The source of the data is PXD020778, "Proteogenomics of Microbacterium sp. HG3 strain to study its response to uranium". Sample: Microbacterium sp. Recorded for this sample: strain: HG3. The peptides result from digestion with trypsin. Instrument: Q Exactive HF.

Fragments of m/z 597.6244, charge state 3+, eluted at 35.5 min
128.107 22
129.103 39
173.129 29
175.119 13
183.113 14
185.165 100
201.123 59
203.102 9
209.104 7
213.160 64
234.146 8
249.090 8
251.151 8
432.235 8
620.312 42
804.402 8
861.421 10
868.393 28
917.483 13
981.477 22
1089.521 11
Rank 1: VTEDGTVEVKEGDAWR (90%)
Modifications: none
Molecular formula: C76H119N21O29
Precursor mass error: +1.7 ppm
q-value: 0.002
Observed mass: 1789.851 Da
Annotated peaks: a2 at 173.129, y1 at 175.119, b2-H2O at 183.113, b2 at 201.123, y3 at 432.235, y7 at 861.421